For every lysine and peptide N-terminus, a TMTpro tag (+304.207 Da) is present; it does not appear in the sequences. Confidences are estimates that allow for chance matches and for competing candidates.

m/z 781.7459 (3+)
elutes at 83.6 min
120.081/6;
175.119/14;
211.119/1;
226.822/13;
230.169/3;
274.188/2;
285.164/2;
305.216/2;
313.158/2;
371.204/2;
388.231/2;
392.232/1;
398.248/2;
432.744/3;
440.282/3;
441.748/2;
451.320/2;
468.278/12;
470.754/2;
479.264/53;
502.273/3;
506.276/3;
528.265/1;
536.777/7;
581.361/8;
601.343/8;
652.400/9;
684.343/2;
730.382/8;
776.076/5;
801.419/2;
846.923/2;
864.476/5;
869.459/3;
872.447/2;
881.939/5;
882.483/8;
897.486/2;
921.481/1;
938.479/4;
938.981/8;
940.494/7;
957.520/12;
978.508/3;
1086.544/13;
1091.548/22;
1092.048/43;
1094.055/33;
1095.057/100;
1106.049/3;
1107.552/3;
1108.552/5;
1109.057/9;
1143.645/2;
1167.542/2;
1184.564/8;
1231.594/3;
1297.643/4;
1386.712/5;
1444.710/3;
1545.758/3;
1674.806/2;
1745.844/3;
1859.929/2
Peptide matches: {"YIAETFLEDAREVNNVR": "99%"}
Modified residues: only the fixed ones
Chemical formula: C97[13C]7H164N26[15N]2O33
Calculated mass: 2342.2191 Da
Precursor error: -1.4 ppm
Matched intensity: 45%
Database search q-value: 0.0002
Observed mass: 2342.216 Da
Order taken from the database: E4-T5, F6-E8, A10-R11
Assignments:
120.081/6 (immonium F);
175.119/14 (y1);
211.119/1 (n/a);
226.822/13 (n/a);
230.169/3 (n/a);
274.188/2 (y2);
285.164/2 (n/a);
305.216/2 (intact tag);
313.158/2 (n/a);
371.204/2 (y3-NH3);
388.231/2 (y3);
392.232/1 (n/a);
398.248/2 (n/a);
432.744/3 (n/a);
440.282/3 (a1);
441.748/2 (n/a);
451.320/2 (n/a);
468.278/12 (b1);
470.754/2 (y8-NH3++);
479.264/53 (y8++);
502.273/3 (y4);
506.276/3 (n/a);
528.265/1 (y9-NH3++);
536.777/7 (y9++);
581.361/8 (b2);
601.343/8 (y5);
652.400/9 (b3);
684.343/2 (n/a);
730.382/8 (y6);
776.076/5 (prec-NH3+++);
801.419/2 (n/a);
846.923/2 (n/a);
864.476/5 (b5-H2O);
869.459/3 (y7-NH3);
872.447/2 (n/a);
881.939/5 (y15++);
882.483/8 (b5);
897.486/2 (n/a);
921.481/1 (b13++);
938.479/4 (y16++);
938.981/8 (y16++ isotope);
940.494/7 (y8-NH3);
957.520/12 (y8);
978.508/3 (b14++);
1086.544/13 (n/a);
1091.548/22 (n/a);
1092.048/43 (n/a);
1094.055/33 (n/a);
1095.057/100 (n/a);
1106.049/3 (n/a);
1107.552/3 (n/a);
1108.552/5 (n/a);
1109.057/9 (n/a);
1143.645/2 (n/a);
1167.542/2 (n/a);
1184.564/8 (y10-NH3);
1231.594/3 (n/a);
1297.643/4 (y11-NH3);
1386.712/5 (b9);
1444.710/3 (y12-NH3);
1545.758/3 (y13-NH3);
1674.806/2 (y14-NH3);
1745.844/3 (y15-NH3);
1859.929/2 (n/a)

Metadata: For digestion, trypsin was used. The instrument was Orbitrap Fusion Lumos.